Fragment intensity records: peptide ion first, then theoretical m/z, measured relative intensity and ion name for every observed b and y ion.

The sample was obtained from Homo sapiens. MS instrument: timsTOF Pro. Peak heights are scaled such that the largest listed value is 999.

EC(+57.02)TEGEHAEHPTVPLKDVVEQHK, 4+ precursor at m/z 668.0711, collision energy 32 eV
[739.304,999] b13(2+)
[596.838,811] y10(2+)
[646.372,802] y11(2+)
[640.341,639] y5
[745.422,540] y13(2+)
[854.437,540] y7
[739.410,532] y6
[1043.373,500] b9
[541.273,393] y4

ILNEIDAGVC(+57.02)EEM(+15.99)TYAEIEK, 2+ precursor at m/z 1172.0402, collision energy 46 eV
[389.239,999] y3
[752.383,859] y6
[1574.671,810] y13
[518.282,705] y4
[698.372,538] b6
[826.430,468] b8
[583.345,433] b5
[589.319,405] y5
[1418.581,370] y11
[1000.466,133] y8

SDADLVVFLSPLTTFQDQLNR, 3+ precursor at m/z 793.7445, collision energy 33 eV
[460.733,999] y7(2+)
[666.849,952] y11(2+)
[389.130,786] b4
[1122.554,786] y9
[601.283,673] b6
[920.458,633] y7
[289.162,606] y2
[274.103,593] b3
[502.214,586] b5
[960.504,573] b9
[1332.691,546] y11
[700.351,539] b7
[1047.536,513] b10
[889.975,453] y15(2+)
[1021.506,446] y8
[773.390,433] y6
[1419.723,420] y12
[840.441,373] y14(2+)
[766.907,340] y13(2+)
[847.420,313] b8
[710.365,306] y12(2+)
[645.331,146] y5

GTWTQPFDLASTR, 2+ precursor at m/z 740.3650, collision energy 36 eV
[662.347,999] y6
[547.320,964] y5
[906.468,775] y8
[446.203,749] b4
[809.415,715] y7
[1034.526,620] y9
[1135.574,603] y10
[434.236,500] y4

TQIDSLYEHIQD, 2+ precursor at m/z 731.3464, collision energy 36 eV
[512.246,999] y4
[1087.505,999] b9
[1232.579,902] y10
[641.289,790] y5
[343.198,779] b3
[230.114,763] b2
[545.257,634] b5
[821.404,537] b7
[262.103,532] y2
[1119.495,446] y9
[804.352,408] y6
[458.225,376] b4
[1004.468,360] y8
[375.187,301] y3
[917.436,274] y7
[658.341,269] b6
[1200.589,48] b10

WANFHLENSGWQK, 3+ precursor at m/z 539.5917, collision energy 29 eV
[961.474,999] y8
[715.844,947] y12(2+)
[275.171,902] y2
[680.326,768] y11(2+)
[549.770,708] y9(2+)
[518.272,679] y4
[719.347,641] y6
[605.304,626] y5
[1099.496,619] b9
[769.378,440] b6
[848.390,425] y7
[1245.601,395] y10
[372.167,388] b3
[1098.533,373] y9
[623.304,67] y10(2+)
[1156.517,67] b10